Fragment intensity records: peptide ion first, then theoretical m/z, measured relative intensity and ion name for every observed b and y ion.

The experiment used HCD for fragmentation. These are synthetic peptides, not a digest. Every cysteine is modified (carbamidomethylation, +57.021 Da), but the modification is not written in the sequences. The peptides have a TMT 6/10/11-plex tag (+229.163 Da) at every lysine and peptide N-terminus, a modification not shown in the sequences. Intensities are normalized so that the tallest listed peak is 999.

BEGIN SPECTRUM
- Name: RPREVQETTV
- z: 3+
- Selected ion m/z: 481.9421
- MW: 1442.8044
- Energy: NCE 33
118.086|611 "y1+";
193.639|23 "b1++";
219.134|717 "y2+";
320.216|82 "b3++";
384.738|129 "b4++";
386.271|71 "b1+";
498.301|235 "b6++";
562.822|999 "b7++";
613.346|964 "b8++";
663.870|729 "b9++"
END SPECTRUM

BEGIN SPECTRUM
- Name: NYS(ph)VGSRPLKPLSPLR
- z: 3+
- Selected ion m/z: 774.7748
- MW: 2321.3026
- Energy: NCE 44
175.119|999 "y1+";
288.203|70 "y2+";
344.213|500 "b1+";
385.256|140 "y3+";
472.288|90 "y4+";
507.276|110 "b2+";
520.345|30 "y7++";
585.372|20 "y5+";
625.413|110 "y9++";
682.425|260 "y6+";
703.464|20 "y10++";
775.491|60 "y12++";
825.025|20 "y13++";
1249.819|140 "y9+"
END SPECTRUM

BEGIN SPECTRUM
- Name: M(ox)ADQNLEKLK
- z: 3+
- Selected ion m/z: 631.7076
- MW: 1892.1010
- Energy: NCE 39
376.276|999 "y1+";
377.206|150 "b1+";
423.812|579 "y3++";
448.243|40 "b2+";
488.334|170 "y4++";
489.360|549 "y2+";
544.876|150 "y5++";
563.270|140 "b3+";
601.897|160 "y6++";
665.927|749 "y7++";
723.440|190 "y8++";
758.959|529 "y9++";
805.371|60 "b5+";
846.618|160 "y3+";
975.660|150 "y4+";
1088.744|50 "y5+"
END SPECTRUM

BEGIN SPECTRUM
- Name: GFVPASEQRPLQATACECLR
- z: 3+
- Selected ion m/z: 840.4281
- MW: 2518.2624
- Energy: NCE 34
175.119|380 "y1+";
287.192|200 "b1+";
434.260|529 "b2+";
448.234|200 "y3+";
533.328|979 "b3+";
601.330|509 "b9++";
701.418|80 "b5+";
770.428|110 "b12++";
788.450|70 "b6+";
801.896|689 "y13++";
856.470|210 "b14++";
891.989|120 "b15++";
909.392|100 "y7+";
909.933|80 "y15++";
917.493|330 "b7+";
945.451|80 "y16++";
972.004|90 "b16++";
980.429|220 "y8+";
993.978|999 "y17++";
1036.525|370 "b17++";
1043.512|110 "y18++";
1045.552|100 "b8+";
1108.487|200 "y9+";
1117.046|120 "y19++";
1173.083|190 "b19++";
1318.624|539 "y11+"
END SPECTRUM

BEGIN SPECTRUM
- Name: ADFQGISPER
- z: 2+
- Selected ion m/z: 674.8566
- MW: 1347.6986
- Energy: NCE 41
175.119|959 "y1+";
301.207|260 "b1+";
304.162|20 "y2+";
401.214|270 "y3+";
416.234|999 "b2+";
488.246|180 "y4+";
563.303|290 "b3+";
601.330|40 "y5+";
658.352|140 "y6+";
691.361|380 "b4+";
748.383|909 "b5+";
786.410|80 "y7+";
861.467|270 "b6+";
933.479|669 "y8+";
948.499|150 "b7+";
1048.506|120 "y9+"
END SPECTRUM

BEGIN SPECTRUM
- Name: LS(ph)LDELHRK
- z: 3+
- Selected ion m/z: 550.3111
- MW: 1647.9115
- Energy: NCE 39
266.692|50 "y2++";
335.222|90 "y3++";
343.254|160 "b1+";
376.276|370 "y1+";
391.764|390 "y4++";
456.285|999 "y5++";
513.798|70 "y6++";
532.377|20 "y2+";
570.340|130 "y7++";
669.436|20 "y3+";
738.364|40 "b4+";
867.406|20 "b5+"
END SPECTRUM

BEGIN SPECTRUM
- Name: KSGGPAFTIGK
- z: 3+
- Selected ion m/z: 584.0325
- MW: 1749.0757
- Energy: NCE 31
273.694|20 "y3++";
294.218|40 "b1++";
337.734|40 "b2++";
366.244|60 "b3++";
376.276|230 "y1+";
394.755|290 "b4++";
433.297|949 "y2+";
443.282|70 "b5++";
478.800|759 "b6++";
481.797|40 "y7++";
546.381|529 "y3+";
552.334|999 "b7++";
587.428|40 "b1+";
602.858|959 "b8++";
647.429|559 "y4+";
659.400|340 "b9++";
687.911|110 "b10++";
731.482|30 "b3+";
788.503|140 "b4+";
794.497|280 "y5+";
865.534|90 "y6+";
956.593|80 "b6+";
962.587|80 "y7+";
1019.609|30 "y8+";
1076.630|40 "y9+";
1103.661|70 "b7+";
1163.662|50 "y10+";
1204.709|50 "b8+";
1317.793|30 "b9+"
END SPECTRUM